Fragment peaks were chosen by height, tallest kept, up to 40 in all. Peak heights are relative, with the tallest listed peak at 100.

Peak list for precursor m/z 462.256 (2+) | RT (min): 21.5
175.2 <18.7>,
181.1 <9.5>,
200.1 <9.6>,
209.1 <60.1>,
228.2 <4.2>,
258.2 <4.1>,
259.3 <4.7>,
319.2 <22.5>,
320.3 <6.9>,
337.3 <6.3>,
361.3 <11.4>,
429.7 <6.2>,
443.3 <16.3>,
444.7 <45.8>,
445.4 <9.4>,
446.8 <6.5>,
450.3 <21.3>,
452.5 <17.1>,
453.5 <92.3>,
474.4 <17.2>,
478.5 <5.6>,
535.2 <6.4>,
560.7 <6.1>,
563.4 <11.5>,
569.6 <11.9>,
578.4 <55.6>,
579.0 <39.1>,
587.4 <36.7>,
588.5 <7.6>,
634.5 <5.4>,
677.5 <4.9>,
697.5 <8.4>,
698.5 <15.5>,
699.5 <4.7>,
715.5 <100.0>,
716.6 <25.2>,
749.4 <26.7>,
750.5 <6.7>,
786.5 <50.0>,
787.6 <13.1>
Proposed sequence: HAQLLADR
Confidence: 0.99
Other contenders: none close
PTMs: none; Theoretical neutral mass: 922.4985 Da; Intensity explained: 69%; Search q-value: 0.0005; Source protein: Ferritin (BatF92_03190, A0A0P0EWR5); Residues: 65-72; Organism: Bacteroides thetaiotaomicron; Precursor neutral mass: 922.497 Da
Marked peaks: 715.5 y6, 453.5 p-H2O++, 209.1 b2, 786.5 y7, 587.4 y5, 749.4 b7, 716.6 y6 isotope, 319.2 b3-H2O, 450.3 b4, 175.2 y1, 474.4 y4, 698.5 y6-NH3, 787.6 y7 isotope, 563.4 b5, 361.3 y3, 181.1 a2, 697.5 y6-H2O, 588.5 y5 isotope, 750.5 b7 isotope, 337.3 b3, 634.5 b6, 699.5 y6-NH3 isotope

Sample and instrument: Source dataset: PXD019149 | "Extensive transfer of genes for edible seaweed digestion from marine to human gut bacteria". The sample derives from Bacteroides thetaiotaomicron. Sample conditions: strain: 3731. Proteolysis: trypsin. Mass spectrometer: LTQ Orbitrap Classic. Fragmentation method: CID. MS2 resolution: low (0.5 m/z tolerance).